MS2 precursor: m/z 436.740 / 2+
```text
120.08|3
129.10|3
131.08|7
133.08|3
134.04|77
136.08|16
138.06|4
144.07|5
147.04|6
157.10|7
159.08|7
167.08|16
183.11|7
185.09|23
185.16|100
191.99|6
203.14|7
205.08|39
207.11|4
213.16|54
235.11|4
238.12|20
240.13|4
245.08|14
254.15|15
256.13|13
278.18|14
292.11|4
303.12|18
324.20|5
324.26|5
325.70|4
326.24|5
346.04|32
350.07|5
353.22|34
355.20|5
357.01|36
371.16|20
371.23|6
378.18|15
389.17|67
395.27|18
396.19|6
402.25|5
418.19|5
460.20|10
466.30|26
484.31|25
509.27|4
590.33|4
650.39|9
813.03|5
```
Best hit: VIISAPSAD
Estimated confidence: 0.99
Could also be: -
PTMs: none
Explained intensity: 64%
Cleavages seen: 7 of 8
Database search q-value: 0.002
From protein: Glyceraldehyde-3-phosphate dehydrogenase (GAPDH, P04406)
Measured neutral mass: 871.465 Da
Peptide ends: one end was not made by the enzyme
Residues the ladder does not order: V1-I2
Assigned peaks:
mz,ion
131.08,int SA-CO
134.04,y1
157.10,int PS-CO
159.08,int SA
167.08,int PS-H2O
185.09,int PS
185.16,a2
205.08,y2
213.16,b2
238.12,int SAP-H2O
256.13,int SAP
292.11,y3
326.24,b3
371.16,y4-H2O
389.17,y4
395.27,b4-H2O
460.20,y5
466.30,b5-H2O
484.31,b5
650.39,b7-H2O

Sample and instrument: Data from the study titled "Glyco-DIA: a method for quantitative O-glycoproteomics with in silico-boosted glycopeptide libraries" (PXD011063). The sample analysed here came from Homo sapiens. Sample conditions: material: serum; depletion: top 12 abundant proteins depleted; extract: Jacalin lectin enrichment (T/Tn glycopeptides), high-pH fractionated. Proteolysis was carried out with trypsin. Fragmentation was carried out by HCD, with Orbitrap Fusion as the instrument.